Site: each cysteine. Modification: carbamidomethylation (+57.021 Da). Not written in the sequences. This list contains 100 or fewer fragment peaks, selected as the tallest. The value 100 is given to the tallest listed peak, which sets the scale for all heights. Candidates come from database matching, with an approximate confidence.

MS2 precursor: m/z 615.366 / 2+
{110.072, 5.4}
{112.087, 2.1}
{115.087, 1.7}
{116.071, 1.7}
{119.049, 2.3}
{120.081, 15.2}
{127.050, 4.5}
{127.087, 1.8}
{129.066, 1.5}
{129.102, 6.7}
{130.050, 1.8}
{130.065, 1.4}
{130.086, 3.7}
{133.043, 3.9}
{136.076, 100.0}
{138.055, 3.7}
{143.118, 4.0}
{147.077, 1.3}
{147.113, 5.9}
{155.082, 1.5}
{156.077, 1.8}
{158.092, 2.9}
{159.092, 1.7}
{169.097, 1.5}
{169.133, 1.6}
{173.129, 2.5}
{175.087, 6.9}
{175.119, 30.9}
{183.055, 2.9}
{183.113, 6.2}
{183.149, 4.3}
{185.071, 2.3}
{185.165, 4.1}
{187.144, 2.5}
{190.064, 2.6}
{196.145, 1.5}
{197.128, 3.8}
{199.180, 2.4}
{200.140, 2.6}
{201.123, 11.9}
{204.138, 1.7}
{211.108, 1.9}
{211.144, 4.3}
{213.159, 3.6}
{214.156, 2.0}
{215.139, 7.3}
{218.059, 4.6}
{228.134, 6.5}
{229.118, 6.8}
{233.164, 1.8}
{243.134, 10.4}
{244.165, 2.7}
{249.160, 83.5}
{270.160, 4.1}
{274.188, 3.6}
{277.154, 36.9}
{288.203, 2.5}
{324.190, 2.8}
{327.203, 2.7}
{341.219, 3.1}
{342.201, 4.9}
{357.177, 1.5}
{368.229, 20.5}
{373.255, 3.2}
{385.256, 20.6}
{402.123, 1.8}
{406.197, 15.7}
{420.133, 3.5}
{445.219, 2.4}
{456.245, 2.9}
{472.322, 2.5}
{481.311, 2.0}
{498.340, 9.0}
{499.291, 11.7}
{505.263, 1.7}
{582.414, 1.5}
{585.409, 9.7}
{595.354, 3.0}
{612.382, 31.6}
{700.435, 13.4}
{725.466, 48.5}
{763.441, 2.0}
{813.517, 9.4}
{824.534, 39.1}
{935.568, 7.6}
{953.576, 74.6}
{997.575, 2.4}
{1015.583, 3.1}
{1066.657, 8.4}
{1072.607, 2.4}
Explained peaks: 112.09 -> imm R-NH3, 136.08 -> imm Y, 158.09 -> y1-NH3, 175.12 -> y1, 183.15 -> internal LP-CO, 185.17 -> internal VL-CO, 200.14 -> internal LN-CO, 201.12 -> internal EV-CO, 211.11 -> internal EV-H2O, 211.14 -> internal LP, 213.16 -> internal VL, 215.14 -> internal LE-CO, 228.13 -> internal LN, 229.12 -> internal EV, 243.13 -> internal LE, 249.16 -> a2, 277.15 -> b2, 288.20 -> y2, 324.19 -> internal LEV-H2O, 327.20 -> internal VLN, 341.22 -> internal LNL, 342.20 -> internal LEV, 368.23 -> y3-NH3, 385.26 -> y3, 406.20 -> b3, 456.25 -> internal EVLN, 481.31 -> y4-NH3, 498.34 -> y4, 505.26 -> b4, 595.35 -> y5-NH3, 612.38 -> y5, 725.47 -> y6, 824.53 -> y7, 935.57 -> y8-H2O, 953.58 -> y8, 1066.66 -> y9
Likeliest peptide: YLEVLNLPLR (high, 99%)
Modified residues: none
Elemental formula: C58H96N14O15
Theoretical neutral mass: 1228.7180 Da
Intensity explained: 76%
Bond coverage: 9 of 9
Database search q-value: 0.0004
Source protein: GPI alpha-1,4-mannosyltransferase I, catalytic subunit (LOC118277036, A0A9R0EQL9)
Taxon: Spodoptera frugiperda
Neutral mass: 1228.717 Da
Order not fixed by the main ion series: none

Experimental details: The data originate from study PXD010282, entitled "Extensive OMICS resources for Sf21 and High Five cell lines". Organisms in this study: Spodoptera frugiperda and Trichoplusia ni. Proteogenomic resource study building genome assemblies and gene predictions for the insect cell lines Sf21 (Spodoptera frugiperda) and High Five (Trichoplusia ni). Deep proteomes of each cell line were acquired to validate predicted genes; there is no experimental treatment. Recorded for this sample: strain: Sf21; material: cells; extract: tryptic peptides, high pH reversed-phase prefractionated; method: MaxQuant Andromeda peak list, HCD FTMS. The proteins were cleaved with trypsin. Note that fragments of known charge are reported as if singly charged.